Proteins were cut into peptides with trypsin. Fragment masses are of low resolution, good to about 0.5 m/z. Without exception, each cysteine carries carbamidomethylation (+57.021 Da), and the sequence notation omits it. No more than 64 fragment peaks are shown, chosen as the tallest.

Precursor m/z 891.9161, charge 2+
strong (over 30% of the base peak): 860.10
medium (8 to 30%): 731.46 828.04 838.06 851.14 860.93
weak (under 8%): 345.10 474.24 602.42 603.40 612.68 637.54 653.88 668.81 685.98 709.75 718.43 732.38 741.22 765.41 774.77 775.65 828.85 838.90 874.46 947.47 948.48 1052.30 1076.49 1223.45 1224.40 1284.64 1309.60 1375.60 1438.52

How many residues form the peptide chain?
15 residues long.

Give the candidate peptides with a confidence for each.
  GLLEM(+15.99)M(+15.99)ETDEKEGLR, probability 0.99

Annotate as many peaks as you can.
[(731.46, "y6"), (685.98, "y11++"), (1052.30, "b9"), (947.47, "y8"), (741.22, "y12-H2O++"), (602.42, "y5"), (732.38, "y6 isotope"), (1076.49, "y9"), (345.10, "y3"), (474.24, "y4"), (948.48, "y8 isotope"), (1438.52, "b12"), (603.40, "y5 isotope"), (1309.60, "b11")]